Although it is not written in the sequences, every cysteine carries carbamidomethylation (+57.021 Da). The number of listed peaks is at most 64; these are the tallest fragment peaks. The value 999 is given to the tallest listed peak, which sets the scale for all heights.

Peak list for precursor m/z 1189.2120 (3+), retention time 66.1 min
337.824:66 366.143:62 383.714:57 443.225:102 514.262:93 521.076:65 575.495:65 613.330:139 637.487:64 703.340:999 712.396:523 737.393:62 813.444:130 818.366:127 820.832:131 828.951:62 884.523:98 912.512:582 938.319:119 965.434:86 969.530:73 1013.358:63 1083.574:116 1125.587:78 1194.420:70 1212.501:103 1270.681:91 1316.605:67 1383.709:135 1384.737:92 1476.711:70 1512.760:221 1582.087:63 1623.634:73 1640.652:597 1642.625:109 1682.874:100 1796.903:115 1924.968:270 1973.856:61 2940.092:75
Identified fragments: 443.225 is y4 | 703.340 is y6 | 818.366 is y7 | 965.434 is y8 | 1212.501 is y10 | 1640.652 is y14 | 820.832 is y14(2+) | 514.262 is b4 | 613.330 is b5 | 712.396 is b6 | 813.444 is b7 | 912.512 is b8 | 969.530 is b9 | 1083.574 is b10 | 1383.709 is b13 | 1512.760 is b14 | 1682.874 is b16 | 1796.903 is b17 | 1924.968 is b18 | 884.523 is a8
Assignment: VREEVVTVGNSVNEGLNQPTDDSCFDPYTVSH with an M+1 precursor
Estimated confidence: fairly high, 90%
Species: Homo sapiens

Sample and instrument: Sample organism: Homo sapiens. Sample conditions: strain: primary adipose-derived stem cells; medium: StemPro E8 serum- and albumin-free medium; time: 24 h preconditioning; method: nanoUPLC C18 reversed phase, Q Exactive Plus, positive mode, label-free. These are HCD spectra.